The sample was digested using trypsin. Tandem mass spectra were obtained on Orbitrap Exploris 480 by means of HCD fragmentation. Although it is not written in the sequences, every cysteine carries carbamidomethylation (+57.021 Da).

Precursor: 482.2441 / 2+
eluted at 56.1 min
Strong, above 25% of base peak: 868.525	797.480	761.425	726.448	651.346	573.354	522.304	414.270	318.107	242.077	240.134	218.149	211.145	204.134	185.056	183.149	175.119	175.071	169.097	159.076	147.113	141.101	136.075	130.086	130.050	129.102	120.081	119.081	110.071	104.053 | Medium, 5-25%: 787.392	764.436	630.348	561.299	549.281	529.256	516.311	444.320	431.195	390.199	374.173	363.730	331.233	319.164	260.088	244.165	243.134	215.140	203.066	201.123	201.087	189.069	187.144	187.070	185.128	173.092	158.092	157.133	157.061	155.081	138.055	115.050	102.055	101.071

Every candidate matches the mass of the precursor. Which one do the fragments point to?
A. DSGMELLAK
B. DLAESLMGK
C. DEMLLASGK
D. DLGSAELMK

A
Count the b and y ions that match: 8 for A, 2 for B, 2 for C and 1 for D.

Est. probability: 0.99
Explained peaks: a2 175.071 | y1 147.113 | y1-H2O 129.102 | y7 761.425 | y2 218.149 | imm. M 104.053 | y1-NH3 130.086 | b2-H2O 185.056 | y5 573.354 | b3-H2O 242.077 | int. GMEL 431.195 | y4 444.320 | y3 331.233 | imm. E 102.055 | b2 203.066 | y2-NH3 201.123 | b3 260.088 | int. MEL 374.173